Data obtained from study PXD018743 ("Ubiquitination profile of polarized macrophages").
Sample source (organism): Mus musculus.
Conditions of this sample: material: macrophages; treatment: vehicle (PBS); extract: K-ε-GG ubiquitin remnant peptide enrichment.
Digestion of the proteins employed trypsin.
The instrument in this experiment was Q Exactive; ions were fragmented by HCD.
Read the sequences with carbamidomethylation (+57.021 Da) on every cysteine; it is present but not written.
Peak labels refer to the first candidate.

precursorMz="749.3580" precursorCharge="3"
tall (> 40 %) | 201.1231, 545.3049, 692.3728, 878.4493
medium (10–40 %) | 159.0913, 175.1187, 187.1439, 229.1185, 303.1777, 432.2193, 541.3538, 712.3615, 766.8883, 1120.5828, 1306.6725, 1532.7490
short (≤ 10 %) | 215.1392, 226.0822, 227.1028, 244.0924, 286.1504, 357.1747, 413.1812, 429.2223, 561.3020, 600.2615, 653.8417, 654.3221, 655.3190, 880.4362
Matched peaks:
y1 +R 175.1187
y2 +Q 303.1777
y3 +E 432.2193
y4 +I 545.3049
y5 +F 692.3728
y6 +W 878.4493
y7 +K[+114.0429] 1120.5828
y8 +W 1306.6725
y8^2 653.8417
y10 +PE 1532.7490
y10^2 766.8883
b2 +DL 229.1185
b3 +Q 357.1747
b5 +NE 600.2615
y2-17 286.1504
a2 201.1231
int(NE-18) 226.0822
int(PE) 227.1028
int(NE) 244.0924
int(PEW) 413.1812
int(WK[+114.0429]) 429.2223
int(PEWK[+114.0429]) 655.3190
imm(W) 159.0913
Best hit: DLQNENPEWK[+114.0429]WFIEQR [99%]
Formula: C101H144N28O31; Matched intensity: 88%; Backbone bonds with an ion: 12 of 15; Source protein: Probable ribonuclease ZC3H12D (Zc3h12d, Q8BIY3); Position in protein: 205-220; Protein's organism: Mus musculus; Precursor neutral mass: 2245.052 Da; Residues whose order the peaks leave open: D1-L2, N4-E5, P7-E8